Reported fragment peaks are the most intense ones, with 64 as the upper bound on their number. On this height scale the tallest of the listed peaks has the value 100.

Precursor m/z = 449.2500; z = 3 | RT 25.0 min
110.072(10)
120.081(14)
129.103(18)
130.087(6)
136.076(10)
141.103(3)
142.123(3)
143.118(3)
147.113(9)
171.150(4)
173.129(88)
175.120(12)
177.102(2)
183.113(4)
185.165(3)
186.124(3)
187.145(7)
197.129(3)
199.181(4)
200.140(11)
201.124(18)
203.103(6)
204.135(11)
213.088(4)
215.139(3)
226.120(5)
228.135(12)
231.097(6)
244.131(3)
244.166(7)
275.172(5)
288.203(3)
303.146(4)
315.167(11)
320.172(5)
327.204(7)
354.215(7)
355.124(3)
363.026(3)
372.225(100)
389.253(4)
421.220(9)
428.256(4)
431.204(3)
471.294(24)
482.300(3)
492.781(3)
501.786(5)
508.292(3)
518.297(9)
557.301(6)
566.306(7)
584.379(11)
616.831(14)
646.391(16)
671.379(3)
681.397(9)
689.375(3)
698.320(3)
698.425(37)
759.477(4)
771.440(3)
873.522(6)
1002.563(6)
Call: LTEENIKETLR
Conf.: 99%
Not ruled out: none found
Calculated mass: 1344.7249 Da
Error: +2.4 ppm
Share of listed intensity explained: 34%
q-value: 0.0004
Residues the ladder does not order: none
Annotated peaks: y_1 at 175.12, y_3-H2O^2+ at 186.12, a_2 at 187.15, b_2-H2O at 197.13, b_2 at 215.14, y_2 at 288.20, y_3-NH3 at 372.23, y_3 at 389.25, y_7-H2O^2+ at 428.26, y_8-H2O^2+ at 492.78, y_8^2+ at 501.79, y_4 at 518.30, y_9-H2O^2+ at 557.30, y_9^2+ at 566.31, y_10^2+ at 616.83, y_5 at 646.39, y_6 at 759.48, y_7 at 873.52, y_8 at 1002.56

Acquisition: The protease here was trypsin. Fragmentation was carried out by HCD, with Orbitrap Fusion Lumos as the instrument.